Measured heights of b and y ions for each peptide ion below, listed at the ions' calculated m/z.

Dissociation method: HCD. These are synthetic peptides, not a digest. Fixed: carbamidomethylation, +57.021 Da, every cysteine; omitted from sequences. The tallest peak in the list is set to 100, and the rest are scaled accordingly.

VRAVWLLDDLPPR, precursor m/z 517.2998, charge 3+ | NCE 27
175.1190 (13) (y1+)
185.1159 (9) (y3++)
241.6579 (2) (y4++)
272.1717 (9) (y2+)
306.6844 (3) (b5++)
363.2265 (12) (b6++)
369.2245 (100) (y3+)
419.7685 (4) (b7++)
426.2823 (9) (b4+)
482.3085 (41) (y4+)
534.7955 (3) (b9++)
597.3355 (32) (y5+)
612.3616 (45) (b5+)
712.3624 (77) (y6+)
725.4457 (95) (b6+)
825.4465 (27) (y7+)
838.5298 (10) (b7+)
953.5567 (2) (b8+)
1068.5836 (27) (b9+)

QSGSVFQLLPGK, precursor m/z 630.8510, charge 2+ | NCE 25
147.1128 (3) (y1+)
204.1343 (4) (y2+)
216.0979 (4) (b2+)
273.1194 (2) (b3+)
301.1870 (100) (y3+)
360.1514 (4) (b4+)
414.2711 (18) (y4+)
459.2198 (3) (b5+)
527.3552 (6) (y5+)
566.8217 (4) (y11++)
655.4138 (7) (y6+)
734.3468 (1) (b7+)
802.4822 (24) (y7+)
847.4308 (7) (b8+)
901.5505 (9) (y8+)
960.5149 (13) (b9+)
988.5826 (6) (y9+)
1045.6040 (6) (y10+)
1132.6361 (4) (y11+)

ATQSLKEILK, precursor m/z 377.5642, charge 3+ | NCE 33
147.1128 (100) (y1+)
173.0921 (7) (b2+)
260.1969 (31) (y2+)
373.2809 (13) (y3+)
415.7709 (12) (y7++)
502.3235 (15) (y4+)
630.4185 (19) (y5+)
743.5026 (11) (y6+)
830.5346 (27) (y7+)

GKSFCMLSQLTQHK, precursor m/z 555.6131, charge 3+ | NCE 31
147.1128 (17) (y1+)
186.1237 (42) (b2+)
257.1426 (3) (y4++)
273.1557 (3) (b3+)
284.1717 (42) (y2+)
290.6310 (6) (b5++)
313.6847 (3) (y5++)
356.1513 (7) (b6++)
377.7140 (3) (y6++)
412.2303 (12) (y3+)
412.6933 (3) (b7++)
420.2242 (3) (b4+)
421.2299 (16) (y7++)
456.2093 (7) (b8++)
477.7720 (3) (y8++)
513.2780 (72) (y4+)
543.2922 (2) (y9++)
580.2548 (31) (b5+)
623.3076 (24) (y10++)
626.3621 (63) (y5+)
696.8417 (9) (y11++)
711.2953 (62) (b6+)
740.3578 (45) (y12++)
754.4206 (26) (y6+)
824.3793 (34) (b7+)
841.4526 (100) (y7+)
911.4114 (10) (b8+)
954.5367 (28) (y8+)
1039.4700 (13) (b9+)
1085.5771 (15) (y9+)
1245.6078 (8) (y10+)

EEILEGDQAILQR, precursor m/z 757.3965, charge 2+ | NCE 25
175.1190 (15) (y1+)
259.0925 (73) (b2+)
303.1775 (25) (y2+)
364.7243 (1) (y6++)
372.1765 (72) (b3+)
416.2616 (70) (y3+)
450.7485 (1) (y8++)
485.2606 (20) (b4+)
515.2698 (5) (y9++)
529.3456 (20) (y4+)
571.8118 (19) (y10++)
600.3828 (18) (y5+)
614.3032 (14) (b5+)
628.3539 (16) (y11++)
671.3246 (2) (b6+)
692.8752 (1) (y12++)
728.4413 (16) (y6+)
786.3516 (2) (b7+)
843.4683 (13) (y7+)
900.4897 (100) (y8+)
914.4102 (2) (b8+)
985.4473 (8) (b9+)
1029.5323 (71) (y9+)
1098.5314 (6) (b10+)
1142.6165 (42) (y10+)
1211.6154 (1) (b11+)
1255.7004 (7) (y11+)
1339.6740 (1) (b12+)

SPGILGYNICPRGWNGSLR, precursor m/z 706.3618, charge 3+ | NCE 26
175.1190 (1) (y1+)
185.0921 (7) (b2+)
242.1135 (24) (b3+)
355.1976 (22) (b4+)
468.2816 (14) (b5+)
521.7807 (2) (y9++)
525.3031 (2) (b6+)
601.7960 (4) (y10++)
658.3380 (4) (y11++)
688.3665 (2) (b7+)
715.3595 (8) (y12++)
796.8912 (14) (y13++)
825.4019 (88) (y14++)
881.9439 (100) (y15++)
938.4860 (8) (y16++)
966.9967 (24) (y17++)
1015.5231 (1) (y18++)

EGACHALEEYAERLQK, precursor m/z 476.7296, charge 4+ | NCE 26
147.1128 (11) (y1+)
272.6819 (3) (y4++)
275.1714 (1) (y2+)
303.1714 (4) (y7+++)
337.2032 (7) (y5++)
372.7218 (27) (y6++)
388.2554 (3) (y3+)
426.8945 (1) (y10+++)
454.2534 (57) (y7++)
496.2598 (30) (y12+++)
518.7747 (62) (y8++)
544.3566 (5) (y4+)
549.6033 (49) (y13+++)
573.2824 (25) (y14+++)
583.2960 (100) (y9++)
592.2896 (25) (y15+++)
639.8381 (16) (y10++)
673.3992 (9) (y5+)
675.3566 (10) (y11++)
739.3192 (1) (b7+)
743.8860 (6) (y12++)
744.4363 (16) (y6+)
815.3699 (2) (b14++)
823.9014 (1) (y13++)
868.3618 (1) (b8+)
907.4996 (7) (y7+)
1036.5422 (1) (y8+)

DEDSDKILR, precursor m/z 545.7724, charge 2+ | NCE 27
175.1190 (32) (y1+)
245.0768 (58) (b2+)
288.2030 (21) (y2+)
322.7081 (3) (y5++)
360.1038 (26) (b3+)
366.2242 (28) (y6++)
401.2871 (23) (y3+)
423.7376 (100) (y7++)
447.1358 (7) (b4+)
488.2589 (97) (y8++)
529.3820 (44) (y4+)
562.1627 (10) (b5+)
644.4090 (26) (y5+)
690.2577 (3) (b6+)
731.4410 (51) (y6+)
803.3417 (15) (b7+)
846.4680 (76) (y7+)
916.4258 (11) (b8+)

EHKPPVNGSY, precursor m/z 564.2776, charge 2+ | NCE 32
182.0812 (59) (y1+)
267.1088 (73) (b2+)
269.1132 (32) (y2+)
326.1347 (6) (y3+)
344.6925 (4) (b6++)
395.2037 (22) (b3+)
401.7140 (2) (b7++)
430.2247 (3) (b8++)
440.1776 (6) (y4+)
473.7407 (13) (b9++)
492.2565 (3) (b4+)
499.7563 (19) (y9++)
539.2460 (1) (y5+)
636.2988 (11) (y6+)
688.3777 (11) (b6+)
733.3515 (100) (y7+)
802.4206 (6) (b7+)
859.4421 (5) (b8+)
861.4465 (57) (y8+)
946.4741 (6) (b9+)